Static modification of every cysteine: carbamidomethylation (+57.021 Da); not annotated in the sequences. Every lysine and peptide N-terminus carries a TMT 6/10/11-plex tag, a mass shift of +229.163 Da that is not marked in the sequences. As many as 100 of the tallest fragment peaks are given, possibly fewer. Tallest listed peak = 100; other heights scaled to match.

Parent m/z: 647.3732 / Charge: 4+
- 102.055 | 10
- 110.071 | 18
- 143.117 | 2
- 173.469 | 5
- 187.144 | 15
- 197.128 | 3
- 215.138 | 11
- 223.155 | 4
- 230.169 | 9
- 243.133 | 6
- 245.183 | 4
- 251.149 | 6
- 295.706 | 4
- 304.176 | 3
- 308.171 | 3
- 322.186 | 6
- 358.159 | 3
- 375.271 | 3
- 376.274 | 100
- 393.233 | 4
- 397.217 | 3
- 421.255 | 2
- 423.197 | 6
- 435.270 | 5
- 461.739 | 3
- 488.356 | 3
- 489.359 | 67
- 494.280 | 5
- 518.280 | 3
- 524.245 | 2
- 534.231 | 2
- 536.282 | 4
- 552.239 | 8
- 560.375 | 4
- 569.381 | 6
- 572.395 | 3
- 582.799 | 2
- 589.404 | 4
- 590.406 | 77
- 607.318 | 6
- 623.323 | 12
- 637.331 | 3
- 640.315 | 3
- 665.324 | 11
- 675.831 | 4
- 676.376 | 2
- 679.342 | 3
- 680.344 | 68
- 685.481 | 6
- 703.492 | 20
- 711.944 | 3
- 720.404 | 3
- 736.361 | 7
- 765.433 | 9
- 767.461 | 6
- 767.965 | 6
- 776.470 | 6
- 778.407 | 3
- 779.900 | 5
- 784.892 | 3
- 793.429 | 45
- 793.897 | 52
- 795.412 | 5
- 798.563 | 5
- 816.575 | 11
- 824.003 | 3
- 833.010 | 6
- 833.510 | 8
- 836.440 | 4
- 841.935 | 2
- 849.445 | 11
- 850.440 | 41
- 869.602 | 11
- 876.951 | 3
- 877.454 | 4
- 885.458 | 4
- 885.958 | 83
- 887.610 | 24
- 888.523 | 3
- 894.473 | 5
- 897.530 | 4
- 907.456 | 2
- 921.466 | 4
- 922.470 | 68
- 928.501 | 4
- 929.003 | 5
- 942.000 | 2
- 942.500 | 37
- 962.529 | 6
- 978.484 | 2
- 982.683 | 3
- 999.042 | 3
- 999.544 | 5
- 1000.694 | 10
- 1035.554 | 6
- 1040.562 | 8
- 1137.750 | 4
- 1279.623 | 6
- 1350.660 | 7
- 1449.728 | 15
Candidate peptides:
  YTEGLELEDAVHIALLTLK 99%
PTMs: only the fixed ones
Share of listed intensity explained: 87%
Source protein: Proteasome subunit alpha type (CTHT_0013890, G0S1K1)
Precursor neutral mass: 2585.464 Da
Residues the ladder does not order: none
Ion assignments:
376.274,y1
489.359,y2
245.183,y2(2+)
590.406,y3
295.706,y3(2+)
703.492,y4
816.575,y5
887.610,y6
1000.694,y7
1137.750,y8
569.381,y8(2+)
711.944,y11(2+)
776.470,y12(2+)
833.010,y13(2+)
897.530,y14(2+)
393.233,b1
494.280,b2
623.323,b3
680.344,b4
793.429,b5
922.470,b6
1035.554,b7
1279.623,b9
1350.660,b10
1449.728,b11
793.897,b12(2+)
850.440,b13(2+)
885.958,b14(2+)
942.500,b15(2+)
999.042,b16(2+)
572.395,y3-H2O
685.481,y4-H2O
798.563,y5-H2O
869.602,y6-H2O
982.683,y7-H2O
560.375,y8-H2O(2+)
767.461,y12-H2O(2+)
824.003,y13-H2O(2+)
888.523,y14-H2O(2+)
784.892,b12-H2O(2+)
876.951,b14-H2O(2+)
1040.562,b17-H2O(2+)
765.433,a5
894.473,a6
187.144,internal LT-CO
197.128,internal LT-H2O
215.138,internal LT
223.155,internal HI-CO
243.133,internal LE
251.149,internal HI
308.171,internal AVH
322.186,internal HIA
358.159,internal LED
421.255,internal AVHI
423.197,internal DAVH
435.270,internal HIAL
102.055,imm(E)
110.071,imm(H)
230.169,whole tag
767.965,y12-H2O(2+) isotope
833.510,y13(2+) isotope
877.454,b14-H2O(2+) isotope
999.544,b16(2+) isotope

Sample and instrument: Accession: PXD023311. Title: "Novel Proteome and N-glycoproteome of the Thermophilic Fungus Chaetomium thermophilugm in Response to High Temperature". Organism(s): Thermochaetoides thermophila. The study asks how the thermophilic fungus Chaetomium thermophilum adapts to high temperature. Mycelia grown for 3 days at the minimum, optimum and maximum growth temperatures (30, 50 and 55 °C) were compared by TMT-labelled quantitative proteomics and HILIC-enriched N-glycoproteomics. Sample conditions: strain: CGMCC 3.17990; material: mycelium; medium: CCM medium; time: 3 days growth; temperature: 30, 50 and 55 °C mixed in one TMT set; fraction: 6. Digestion was done with trypsin. Recorded with HCD fragmentation (instrument: Q Exactive Plus).